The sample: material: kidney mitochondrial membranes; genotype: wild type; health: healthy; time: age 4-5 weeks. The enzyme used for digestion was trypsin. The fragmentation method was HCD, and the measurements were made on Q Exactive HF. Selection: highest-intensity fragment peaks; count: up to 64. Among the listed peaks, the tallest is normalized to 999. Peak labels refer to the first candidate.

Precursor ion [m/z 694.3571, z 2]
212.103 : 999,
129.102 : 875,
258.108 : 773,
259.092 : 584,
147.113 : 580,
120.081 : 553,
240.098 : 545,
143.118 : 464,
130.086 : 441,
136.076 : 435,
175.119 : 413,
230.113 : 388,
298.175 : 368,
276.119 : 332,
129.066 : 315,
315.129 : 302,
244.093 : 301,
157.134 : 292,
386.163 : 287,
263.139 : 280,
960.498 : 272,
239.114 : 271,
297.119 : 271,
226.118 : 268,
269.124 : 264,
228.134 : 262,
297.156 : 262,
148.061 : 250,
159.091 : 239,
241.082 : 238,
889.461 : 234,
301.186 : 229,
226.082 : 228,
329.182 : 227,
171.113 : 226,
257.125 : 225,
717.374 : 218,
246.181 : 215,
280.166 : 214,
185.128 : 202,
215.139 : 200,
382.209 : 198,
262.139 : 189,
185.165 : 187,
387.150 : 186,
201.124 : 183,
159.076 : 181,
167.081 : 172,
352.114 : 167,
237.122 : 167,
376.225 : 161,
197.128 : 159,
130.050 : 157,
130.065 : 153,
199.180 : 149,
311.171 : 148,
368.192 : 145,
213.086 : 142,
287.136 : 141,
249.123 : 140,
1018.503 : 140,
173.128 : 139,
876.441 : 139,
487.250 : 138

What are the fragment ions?
m/z 147.113: y1
m/z 246.181: y2
m/z 889.461: y8
m/z 960.498: y9
m/z 244.093: b2
m/z 315.129: b3
m/z 129.102: y1-H2O
m/z 130.086: y1-NH3
m/z 226.082: b2-H2O
m/z 297.119: b3-H2O
m/z 287.136: a3

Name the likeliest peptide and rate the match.
ENALAGNEELTVK (confidence 99%)

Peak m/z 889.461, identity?
At m/z 889.461: y8, corresponding to the last 8 residues (GNEELTVK), charge 1+.

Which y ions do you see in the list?
y1, y2, y8 and y9.

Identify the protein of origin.
Endoplasmin (Hsp90b1, P08113), residues 123 to 135.